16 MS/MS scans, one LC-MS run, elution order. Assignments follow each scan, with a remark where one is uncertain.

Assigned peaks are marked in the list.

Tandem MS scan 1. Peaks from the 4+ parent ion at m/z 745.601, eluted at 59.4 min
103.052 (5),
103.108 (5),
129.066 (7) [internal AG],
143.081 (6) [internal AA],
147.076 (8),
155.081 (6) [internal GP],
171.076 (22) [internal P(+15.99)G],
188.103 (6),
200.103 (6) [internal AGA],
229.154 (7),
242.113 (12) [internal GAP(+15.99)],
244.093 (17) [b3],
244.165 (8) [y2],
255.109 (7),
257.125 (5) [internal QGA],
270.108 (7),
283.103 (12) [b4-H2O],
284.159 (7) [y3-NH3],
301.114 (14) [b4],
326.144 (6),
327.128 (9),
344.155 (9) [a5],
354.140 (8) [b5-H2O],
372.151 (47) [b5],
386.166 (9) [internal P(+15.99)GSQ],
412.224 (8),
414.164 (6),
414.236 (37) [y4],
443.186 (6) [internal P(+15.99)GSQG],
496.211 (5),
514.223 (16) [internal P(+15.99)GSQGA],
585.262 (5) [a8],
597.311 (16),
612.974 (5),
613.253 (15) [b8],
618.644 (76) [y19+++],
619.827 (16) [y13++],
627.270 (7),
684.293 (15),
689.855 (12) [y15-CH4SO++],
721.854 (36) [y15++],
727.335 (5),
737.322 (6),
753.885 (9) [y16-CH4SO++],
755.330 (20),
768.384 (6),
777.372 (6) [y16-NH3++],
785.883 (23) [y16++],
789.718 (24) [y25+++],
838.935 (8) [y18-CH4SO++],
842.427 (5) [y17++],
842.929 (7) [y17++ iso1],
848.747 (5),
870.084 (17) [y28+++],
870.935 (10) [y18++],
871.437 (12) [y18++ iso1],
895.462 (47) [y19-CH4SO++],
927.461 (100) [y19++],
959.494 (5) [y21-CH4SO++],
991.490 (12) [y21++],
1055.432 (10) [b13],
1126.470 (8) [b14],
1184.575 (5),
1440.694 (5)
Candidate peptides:
1. GDAGAP(+15.99)GAP(+15.99)GSQGAP(+15.99)GLQGM(+15.99)P(+15.99)GERGAAGLP(+15.99)GPK	about even, 40%

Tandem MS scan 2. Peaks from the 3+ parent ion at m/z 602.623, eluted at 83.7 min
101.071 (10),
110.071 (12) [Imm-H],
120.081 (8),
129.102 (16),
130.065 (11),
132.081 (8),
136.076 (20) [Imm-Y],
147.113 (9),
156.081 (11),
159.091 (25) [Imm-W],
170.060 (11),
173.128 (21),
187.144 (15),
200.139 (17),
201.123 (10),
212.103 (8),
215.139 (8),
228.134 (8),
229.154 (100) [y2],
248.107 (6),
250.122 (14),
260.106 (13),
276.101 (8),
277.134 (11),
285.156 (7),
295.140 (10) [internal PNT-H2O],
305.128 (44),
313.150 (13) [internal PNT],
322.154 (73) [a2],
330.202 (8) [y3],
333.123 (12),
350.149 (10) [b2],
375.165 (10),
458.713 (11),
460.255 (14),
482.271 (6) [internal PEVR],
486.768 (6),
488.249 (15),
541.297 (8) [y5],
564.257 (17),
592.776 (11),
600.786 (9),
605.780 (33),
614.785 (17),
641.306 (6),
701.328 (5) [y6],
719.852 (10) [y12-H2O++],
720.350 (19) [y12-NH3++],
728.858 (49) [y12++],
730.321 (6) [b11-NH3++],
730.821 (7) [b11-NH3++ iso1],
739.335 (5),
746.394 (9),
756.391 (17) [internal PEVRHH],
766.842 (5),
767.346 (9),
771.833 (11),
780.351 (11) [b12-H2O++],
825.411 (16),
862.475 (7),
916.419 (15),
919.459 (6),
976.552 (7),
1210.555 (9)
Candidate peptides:
1. WYPEVRHHC(+57.02)PNTPI	more likely than not, 80%

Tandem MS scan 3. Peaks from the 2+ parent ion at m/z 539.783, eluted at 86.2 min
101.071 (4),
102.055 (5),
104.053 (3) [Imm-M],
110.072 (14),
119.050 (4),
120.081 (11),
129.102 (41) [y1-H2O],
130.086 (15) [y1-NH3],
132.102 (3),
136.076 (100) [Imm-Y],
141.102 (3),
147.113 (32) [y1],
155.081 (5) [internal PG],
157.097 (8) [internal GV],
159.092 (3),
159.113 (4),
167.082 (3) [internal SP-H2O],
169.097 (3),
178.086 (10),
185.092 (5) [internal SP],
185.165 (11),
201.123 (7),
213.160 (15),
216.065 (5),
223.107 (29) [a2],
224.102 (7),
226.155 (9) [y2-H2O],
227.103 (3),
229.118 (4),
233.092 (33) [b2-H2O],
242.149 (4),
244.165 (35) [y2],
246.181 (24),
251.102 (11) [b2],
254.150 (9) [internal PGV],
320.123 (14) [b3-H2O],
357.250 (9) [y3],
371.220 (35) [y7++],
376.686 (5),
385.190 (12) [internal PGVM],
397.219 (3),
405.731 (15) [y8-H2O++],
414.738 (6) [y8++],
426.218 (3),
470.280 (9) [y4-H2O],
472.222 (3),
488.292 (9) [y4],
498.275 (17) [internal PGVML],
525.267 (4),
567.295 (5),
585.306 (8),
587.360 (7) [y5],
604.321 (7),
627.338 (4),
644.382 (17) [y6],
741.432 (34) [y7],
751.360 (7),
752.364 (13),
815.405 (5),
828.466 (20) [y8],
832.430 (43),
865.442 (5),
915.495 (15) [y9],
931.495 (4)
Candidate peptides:
1. YSSPGVMLPK	almost certain, 99%
Termini: one end was not made by the enzyme

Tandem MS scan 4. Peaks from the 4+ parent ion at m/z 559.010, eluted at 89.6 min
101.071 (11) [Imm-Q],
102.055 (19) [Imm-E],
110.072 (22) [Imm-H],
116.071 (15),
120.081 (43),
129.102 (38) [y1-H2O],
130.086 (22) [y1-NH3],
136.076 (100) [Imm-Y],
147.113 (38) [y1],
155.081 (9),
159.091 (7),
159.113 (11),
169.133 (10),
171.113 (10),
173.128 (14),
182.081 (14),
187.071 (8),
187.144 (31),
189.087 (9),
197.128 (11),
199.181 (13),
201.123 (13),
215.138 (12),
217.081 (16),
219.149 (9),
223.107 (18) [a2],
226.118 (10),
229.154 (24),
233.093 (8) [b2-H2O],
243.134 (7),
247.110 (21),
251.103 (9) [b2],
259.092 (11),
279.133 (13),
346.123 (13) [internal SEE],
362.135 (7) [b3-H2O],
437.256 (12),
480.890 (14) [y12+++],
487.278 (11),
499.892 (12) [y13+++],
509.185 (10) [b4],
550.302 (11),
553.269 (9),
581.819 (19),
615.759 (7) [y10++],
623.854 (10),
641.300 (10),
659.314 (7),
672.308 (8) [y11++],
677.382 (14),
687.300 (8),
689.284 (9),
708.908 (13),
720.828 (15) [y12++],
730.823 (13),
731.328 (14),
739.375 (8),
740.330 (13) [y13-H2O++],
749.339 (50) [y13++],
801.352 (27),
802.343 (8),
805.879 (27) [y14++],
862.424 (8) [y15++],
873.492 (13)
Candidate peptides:
1. YSEEILGPLDHDDQC(+57.02)GKQK with an M+1 precursor	highly likely, 90%

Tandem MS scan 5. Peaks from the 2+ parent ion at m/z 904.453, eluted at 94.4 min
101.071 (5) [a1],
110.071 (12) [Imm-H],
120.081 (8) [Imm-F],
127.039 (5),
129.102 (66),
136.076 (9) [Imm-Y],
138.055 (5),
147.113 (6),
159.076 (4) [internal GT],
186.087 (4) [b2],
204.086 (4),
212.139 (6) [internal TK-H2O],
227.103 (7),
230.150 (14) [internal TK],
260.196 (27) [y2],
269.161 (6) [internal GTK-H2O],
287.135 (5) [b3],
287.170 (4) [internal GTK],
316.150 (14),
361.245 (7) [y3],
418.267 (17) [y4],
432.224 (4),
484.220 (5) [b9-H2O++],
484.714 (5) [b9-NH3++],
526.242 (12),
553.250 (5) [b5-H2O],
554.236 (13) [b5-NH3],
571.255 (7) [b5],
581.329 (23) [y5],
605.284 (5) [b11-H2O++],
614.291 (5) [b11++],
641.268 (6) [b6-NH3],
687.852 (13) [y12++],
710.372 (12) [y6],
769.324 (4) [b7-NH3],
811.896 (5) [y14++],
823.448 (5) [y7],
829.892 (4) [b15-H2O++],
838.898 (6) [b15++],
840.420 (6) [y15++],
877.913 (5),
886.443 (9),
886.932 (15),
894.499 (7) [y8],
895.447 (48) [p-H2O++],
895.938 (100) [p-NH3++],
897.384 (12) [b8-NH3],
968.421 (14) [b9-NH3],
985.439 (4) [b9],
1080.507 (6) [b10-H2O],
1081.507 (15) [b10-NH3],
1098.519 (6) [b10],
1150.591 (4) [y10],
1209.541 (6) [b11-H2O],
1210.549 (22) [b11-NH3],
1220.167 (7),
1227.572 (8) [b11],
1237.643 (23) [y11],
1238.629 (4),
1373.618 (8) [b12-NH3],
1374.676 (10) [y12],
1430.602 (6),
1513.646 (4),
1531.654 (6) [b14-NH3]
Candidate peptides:
1. QGTFHSQQALEYGTKL	almost certain, 99%
Termini: one end was not made by the enzyme

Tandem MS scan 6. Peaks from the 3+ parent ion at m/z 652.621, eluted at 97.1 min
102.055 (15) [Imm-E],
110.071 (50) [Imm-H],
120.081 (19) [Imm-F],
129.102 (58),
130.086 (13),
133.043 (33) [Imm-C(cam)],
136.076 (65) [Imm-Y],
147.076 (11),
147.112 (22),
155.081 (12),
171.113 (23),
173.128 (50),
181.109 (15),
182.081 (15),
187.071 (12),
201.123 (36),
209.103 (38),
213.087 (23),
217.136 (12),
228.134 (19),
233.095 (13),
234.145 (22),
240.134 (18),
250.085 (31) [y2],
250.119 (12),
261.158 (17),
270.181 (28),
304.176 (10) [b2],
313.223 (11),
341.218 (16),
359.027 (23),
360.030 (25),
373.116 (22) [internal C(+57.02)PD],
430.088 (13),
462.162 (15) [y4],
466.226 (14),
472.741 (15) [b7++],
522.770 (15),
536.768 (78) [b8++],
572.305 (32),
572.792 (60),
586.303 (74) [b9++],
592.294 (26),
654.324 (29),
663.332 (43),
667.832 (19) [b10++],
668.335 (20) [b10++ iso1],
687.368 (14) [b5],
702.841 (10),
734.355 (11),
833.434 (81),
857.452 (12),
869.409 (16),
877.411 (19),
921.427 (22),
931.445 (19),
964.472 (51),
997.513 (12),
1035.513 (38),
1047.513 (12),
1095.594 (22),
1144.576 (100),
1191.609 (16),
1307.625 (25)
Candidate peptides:
1. RFVFHQEQVYC(+57.02)PDC(+57.02)A	almost certain, 99%
Termini: one end was not made by the enzyme

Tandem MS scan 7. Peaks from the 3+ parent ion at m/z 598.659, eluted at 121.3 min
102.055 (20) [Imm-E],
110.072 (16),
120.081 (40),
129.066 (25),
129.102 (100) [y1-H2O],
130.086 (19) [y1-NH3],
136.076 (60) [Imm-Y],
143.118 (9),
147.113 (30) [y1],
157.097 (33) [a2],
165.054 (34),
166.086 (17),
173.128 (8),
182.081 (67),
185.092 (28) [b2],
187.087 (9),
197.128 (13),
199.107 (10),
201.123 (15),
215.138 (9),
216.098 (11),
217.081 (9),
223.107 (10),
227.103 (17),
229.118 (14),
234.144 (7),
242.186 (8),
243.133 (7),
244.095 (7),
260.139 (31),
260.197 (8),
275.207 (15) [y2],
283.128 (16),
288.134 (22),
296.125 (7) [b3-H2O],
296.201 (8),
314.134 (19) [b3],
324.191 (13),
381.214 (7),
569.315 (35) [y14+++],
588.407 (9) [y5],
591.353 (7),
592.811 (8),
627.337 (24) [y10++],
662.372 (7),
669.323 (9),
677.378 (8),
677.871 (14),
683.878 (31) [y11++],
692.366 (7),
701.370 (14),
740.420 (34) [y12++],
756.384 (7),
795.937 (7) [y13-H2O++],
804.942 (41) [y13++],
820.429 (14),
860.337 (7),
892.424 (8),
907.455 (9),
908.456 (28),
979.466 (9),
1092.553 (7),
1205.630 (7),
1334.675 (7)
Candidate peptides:
1. SPELLARYC(+57.02)DSLLKK with an M+1 precursor	almost certain, 99%

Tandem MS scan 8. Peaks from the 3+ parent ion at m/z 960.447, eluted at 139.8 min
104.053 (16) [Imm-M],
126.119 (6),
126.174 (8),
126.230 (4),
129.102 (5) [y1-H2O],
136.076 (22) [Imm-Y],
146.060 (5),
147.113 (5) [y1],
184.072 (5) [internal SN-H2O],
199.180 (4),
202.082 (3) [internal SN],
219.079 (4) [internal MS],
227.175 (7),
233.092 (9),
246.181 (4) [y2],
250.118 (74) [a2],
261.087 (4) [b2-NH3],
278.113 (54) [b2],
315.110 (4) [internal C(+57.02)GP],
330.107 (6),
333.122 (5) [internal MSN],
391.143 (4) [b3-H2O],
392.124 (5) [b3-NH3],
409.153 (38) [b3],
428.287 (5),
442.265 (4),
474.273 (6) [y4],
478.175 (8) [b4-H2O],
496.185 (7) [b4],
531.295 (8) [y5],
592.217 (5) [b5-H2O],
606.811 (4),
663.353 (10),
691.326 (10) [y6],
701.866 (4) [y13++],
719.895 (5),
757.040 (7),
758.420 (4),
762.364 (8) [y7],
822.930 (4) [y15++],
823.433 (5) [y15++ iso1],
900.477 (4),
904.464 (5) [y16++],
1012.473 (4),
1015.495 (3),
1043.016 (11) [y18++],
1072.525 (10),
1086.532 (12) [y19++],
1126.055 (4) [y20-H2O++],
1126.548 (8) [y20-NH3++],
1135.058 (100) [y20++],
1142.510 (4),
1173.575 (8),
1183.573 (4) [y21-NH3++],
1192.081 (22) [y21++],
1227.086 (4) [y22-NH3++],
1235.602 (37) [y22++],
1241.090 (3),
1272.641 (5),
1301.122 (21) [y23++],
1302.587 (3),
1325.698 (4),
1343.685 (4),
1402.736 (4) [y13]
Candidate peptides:
1. NYMSNPSYNYEIVNRASLAC(+57.02)GPMVK with an M+1 precursor	almost certain, 99%

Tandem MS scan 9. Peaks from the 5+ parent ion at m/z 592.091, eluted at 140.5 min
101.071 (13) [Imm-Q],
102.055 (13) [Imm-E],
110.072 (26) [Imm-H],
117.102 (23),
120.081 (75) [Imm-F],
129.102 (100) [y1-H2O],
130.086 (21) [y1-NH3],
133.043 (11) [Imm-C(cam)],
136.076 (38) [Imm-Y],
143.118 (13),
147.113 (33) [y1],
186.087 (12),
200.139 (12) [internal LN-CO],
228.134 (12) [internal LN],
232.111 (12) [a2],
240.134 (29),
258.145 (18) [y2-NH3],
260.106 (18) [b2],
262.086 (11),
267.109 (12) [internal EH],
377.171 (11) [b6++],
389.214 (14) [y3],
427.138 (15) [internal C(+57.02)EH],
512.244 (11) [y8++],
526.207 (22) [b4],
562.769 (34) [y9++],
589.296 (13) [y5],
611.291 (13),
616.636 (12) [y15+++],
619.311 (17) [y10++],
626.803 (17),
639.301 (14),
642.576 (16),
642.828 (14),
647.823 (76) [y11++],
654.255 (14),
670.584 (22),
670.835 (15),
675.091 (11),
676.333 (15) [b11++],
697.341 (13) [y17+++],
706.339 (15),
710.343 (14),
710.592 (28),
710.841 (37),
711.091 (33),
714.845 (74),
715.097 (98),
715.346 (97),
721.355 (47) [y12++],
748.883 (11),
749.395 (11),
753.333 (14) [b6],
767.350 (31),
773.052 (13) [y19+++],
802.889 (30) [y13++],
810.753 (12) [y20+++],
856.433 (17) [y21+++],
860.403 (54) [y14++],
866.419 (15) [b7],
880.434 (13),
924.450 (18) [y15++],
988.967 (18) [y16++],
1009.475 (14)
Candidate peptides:
1. VC(+57.02)EHLNLLEKDYFGLTYRDAENQK with an M+1 precursor	almost certain, 99%

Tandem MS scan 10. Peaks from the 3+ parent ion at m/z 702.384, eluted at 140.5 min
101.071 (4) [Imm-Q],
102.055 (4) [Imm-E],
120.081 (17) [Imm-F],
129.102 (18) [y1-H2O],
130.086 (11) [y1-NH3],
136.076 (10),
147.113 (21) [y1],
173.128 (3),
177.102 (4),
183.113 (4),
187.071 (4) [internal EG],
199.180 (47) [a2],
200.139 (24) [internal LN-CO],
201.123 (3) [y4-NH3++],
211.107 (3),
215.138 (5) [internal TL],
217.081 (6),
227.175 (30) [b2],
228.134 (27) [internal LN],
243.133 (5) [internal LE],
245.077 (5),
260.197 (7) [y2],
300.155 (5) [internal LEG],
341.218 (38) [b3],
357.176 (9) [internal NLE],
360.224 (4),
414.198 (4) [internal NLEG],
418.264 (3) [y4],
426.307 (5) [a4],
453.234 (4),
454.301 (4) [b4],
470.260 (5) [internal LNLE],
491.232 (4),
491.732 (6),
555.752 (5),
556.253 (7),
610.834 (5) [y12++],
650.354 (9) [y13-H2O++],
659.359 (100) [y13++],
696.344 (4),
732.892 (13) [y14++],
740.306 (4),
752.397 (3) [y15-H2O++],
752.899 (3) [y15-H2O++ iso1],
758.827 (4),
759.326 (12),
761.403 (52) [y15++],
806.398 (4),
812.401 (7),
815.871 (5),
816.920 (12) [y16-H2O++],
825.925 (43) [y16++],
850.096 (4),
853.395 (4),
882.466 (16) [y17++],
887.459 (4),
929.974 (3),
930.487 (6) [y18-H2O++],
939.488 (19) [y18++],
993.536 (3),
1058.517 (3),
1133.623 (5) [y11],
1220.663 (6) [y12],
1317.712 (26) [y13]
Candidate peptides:
1. LLNLEGFPSGSQSRLSGTLK with an M+1 precursor	almost certain, 99%

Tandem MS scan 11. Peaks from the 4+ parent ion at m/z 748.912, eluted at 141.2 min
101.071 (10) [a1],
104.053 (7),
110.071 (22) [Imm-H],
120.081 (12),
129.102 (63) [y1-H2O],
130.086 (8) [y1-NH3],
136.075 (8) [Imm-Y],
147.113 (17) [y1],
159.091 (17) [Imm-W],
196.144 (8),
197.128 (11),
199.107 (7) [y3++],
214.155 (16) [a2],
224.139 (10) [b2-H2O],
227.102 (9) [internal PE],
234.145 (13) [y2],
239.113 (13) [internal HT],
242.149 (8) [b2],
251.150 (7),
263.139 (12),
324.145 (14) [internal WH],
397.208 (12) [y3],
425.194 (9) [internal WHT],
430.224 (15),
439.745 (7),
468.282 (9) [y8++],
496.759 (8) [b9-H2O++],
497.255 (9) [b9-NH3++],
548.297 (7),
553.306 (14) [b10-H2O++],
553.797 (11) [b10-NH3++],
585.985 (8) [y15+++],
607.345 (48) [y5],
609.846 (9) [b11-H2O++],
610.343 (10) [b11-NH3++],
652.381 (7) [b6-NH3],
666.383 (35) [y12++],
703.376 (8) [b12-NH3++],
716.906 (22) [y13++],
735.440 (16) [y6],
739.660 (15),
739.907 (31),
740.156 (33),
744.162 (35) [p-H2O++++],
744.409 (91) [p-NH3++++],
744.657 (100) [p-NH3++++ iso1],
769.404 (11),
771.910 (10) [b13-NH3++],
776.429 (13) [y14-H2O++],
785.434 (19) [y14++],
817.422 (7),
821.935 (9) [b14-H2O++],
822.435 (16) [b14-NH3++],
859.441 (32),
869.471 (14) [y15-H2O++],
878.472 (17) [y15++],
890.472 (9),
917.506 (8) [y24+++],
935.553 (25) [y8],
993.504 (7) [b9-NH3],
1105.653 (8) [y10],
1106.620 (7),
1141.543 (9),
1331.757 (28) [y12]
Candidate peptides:
1. QLKGKNPEDLIWHTPEGISIKPLYSK with an M+1 precursor	highly likely, 90%

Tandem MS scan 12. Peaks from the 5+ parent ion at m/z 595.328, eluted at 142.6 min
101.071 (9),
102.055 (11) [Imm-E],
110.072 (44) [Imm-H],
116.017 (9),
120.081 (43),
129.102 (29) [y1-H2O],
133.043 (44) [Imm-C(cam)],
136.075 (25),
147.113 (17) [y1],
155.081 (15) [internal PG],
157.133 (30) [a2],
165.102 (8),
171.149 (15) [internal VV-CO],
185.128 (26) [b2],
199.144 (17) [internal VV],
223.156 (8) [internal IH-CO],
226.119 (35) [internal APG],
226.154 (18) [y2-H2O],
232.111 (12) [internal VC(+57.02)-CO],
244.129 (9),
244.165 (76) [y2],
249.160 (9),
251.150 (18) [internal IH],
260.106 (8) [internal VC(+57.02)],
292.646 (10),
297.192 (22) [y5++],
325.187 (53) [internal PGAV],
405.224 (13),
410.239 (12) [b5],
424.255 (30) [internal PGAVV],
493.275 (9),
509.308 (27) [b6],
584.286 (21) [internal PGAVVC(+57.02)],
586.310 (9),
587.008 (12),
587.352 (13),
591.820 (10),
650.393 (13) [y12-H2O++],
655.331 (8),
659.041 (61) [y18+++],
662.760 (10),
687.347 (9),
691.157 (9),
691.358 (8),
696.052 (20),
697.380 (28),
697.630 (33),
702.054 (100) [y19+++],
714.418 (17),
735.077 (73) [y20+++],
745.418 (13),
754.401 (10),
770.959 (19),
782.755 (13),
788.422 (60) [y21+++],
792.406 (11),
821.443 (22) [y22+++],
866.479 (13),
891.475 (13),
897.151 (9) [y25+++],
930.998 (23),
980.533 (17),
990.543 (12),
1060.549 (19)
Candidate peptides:
1. IAPGAVVC(+57.02)VESEIRGDVTIGPRTVIHPK with an M+2 precursor	highly likely, 90%

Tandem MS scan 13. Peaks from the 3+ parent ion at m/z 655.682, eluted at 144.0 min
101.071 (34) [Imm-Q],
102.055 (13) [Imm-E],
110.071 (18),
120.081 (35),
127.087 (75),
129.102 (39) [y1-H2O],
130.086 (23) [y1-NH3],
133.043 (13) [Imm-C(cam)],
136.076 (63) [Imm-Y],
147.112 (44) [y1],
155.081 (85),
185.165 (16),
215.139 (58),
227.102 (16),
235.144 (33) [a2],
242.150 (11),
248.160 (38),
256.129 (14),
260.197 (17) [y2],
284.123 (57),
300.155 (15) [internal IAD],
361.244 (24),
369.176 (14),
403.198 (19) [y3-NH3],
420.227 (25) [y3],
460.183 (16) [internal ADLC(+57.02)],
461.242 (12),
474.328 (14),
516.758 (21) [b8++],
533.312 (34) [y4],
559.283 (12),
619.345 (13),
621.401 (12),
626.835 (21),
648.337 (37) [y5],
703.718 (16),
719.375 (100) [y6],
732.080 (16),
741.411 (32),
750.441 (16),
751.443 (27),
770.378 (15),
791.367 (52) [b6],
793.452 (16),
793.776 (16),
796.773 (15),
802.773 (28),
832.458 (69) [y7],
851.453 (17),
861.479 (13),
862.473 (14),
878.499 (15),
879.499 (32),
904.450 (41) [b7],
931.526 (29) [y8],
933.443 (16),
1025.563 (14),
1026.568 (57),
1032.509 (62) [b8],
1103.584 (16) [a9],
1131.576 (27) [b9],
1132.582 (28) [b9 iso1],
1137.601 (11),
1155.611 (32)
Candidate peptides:
1. VYNREELQVIADLC(+57.02)IK with an M+2 precursor	almost certain, 99%

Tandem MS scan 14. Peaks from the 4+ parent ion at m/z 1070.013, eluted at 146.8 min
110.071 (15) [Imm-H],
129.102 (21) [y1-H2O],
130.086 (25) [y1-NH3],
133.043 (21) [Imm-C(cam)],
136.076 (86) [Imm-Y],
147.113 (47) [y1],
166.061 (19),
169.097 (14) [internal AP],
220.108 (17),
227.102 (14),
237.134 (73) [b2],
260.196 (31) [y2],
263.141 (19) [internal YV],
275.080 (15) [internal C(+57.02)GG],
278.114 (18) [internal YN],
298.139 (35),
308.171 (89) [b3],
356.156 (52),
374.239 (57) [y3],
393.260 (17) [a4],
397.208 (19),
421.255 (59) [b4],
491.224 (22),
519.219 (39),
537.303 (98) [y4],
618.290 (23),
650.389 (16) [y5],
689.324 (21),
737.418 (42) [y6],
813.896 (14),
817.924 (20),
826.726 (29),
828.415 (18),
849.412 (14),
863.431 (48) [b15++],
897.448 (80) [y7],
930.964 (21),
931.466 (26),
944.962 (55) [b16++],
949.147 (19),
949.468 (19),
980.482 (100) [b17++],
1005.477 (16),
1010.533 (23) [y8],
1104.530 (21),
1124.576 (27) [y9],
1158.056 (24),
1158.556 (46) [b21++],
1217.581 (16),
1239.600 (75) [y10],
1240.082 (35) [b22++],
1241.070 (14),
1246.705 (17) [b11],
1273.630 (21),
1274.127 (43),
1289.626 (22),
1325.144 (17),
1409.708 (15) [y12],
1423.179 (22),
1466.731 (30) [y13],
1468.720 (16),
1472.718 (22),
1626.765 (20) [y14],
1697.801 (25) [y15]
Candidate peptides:
1. VHAIPLRSSWVM(+15.99)TC(+57.02)AYAPSGN(+0.98)YVAC(+57.02)GGLDNIC(+57.02)SIYNLK with an M+2 precursor	highly likely, 85%

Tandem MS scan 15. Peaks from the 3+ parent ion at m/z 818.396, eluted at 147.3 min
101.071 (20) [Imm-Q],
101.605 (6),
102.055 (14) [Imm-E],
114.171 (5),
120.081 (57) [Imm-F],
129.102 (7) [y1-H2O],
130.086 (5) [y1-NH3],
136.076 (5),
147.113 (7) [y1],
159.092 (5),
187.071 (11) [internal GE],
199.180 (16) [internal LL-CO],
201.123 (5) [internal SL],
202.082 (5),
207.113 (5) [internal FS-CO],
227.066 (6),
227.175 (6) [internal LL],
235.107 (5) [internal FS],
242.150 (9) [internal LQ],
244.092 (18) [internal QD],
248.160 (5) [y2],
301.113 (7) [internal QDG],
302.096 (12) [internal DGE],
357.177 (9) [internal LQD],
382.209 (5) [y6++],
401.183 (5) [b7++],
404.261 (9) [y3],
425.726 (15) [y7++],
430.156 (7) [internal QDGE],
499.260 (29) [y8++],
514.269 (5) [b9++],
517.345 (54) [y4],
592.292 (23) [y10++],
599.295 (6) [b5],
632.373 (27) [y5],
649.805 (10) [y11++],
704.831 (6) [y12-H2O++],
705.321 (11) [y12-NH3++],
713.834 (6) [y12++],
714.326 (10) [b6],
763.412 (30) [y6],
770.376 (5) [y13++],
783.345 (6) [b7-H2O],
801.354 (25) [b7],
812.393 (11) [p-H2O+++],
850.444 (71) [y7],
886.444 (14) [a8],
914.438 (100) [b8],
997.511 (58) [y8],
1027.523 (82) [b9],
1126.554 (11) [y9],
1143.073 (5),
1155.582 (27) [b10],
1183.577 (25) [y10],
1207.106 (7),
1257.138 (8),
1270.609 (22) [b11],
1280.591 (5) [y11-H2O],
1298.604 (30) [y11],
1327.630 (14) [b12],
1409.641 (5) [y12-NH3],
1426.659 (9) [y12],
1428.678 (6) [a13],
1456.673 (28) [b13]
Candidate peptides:
1. C(+39.99)SVIRDSLLQDGEFSMDLRTK	more likely than not, 70%

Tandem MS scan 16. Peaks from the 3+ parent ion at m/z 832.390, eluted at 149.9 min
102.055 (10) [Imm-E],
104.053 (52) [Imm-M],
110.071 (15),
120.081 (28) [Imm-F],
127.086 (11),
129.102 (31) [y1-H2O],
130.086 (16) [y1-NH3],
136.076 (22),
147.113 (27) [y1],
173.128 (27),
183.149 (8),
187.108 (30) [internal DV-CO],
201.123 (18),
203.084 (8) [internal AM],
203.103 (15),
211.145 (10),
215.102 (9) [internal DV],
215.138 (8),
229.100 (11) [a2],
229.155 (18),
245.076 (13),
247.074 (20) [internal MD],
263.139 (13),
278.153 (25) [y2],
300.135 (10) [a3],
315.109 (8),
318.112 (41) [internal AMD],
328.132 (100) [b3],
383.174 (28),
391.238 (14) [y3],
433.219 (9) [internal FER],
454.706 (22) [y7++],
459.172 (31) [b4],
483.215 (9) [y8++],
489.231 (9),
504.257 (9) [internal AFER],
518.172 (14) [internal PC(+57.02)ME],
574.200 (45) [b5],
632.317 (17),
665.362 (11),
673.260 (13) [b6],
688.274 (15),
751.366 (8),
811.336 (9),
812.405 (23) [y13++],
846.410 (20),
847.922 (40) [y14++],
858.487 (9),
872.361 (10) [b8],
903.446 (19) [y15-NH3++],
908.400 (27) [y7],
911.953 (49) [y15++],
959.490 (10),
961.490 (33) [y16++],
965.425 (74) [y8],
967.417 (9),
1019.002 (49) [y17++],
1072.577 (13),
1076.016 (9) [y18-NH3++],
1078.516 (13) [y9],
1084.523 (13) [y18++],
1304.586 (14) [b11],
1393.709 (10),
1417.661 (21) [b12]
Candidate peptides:
1. C(+39.99)LAMDVQAFERLLGPC(+57.02)MEIMK	more likely than not, 70%

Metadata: Sample organism: Homo sapiens. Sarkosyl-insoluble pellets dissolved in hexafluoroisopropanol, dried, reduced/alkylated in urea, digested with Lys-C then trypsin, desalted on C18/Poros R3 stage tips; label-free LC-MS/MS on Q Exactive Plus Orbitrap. Recorded for this sample: material: brain; extract: sarkosyl-insoluble fraction; method: label-free LC-MS/MS, Q Exactive Plus. Proteins were subjected to digestion with trypsin. Fragmented using HCD.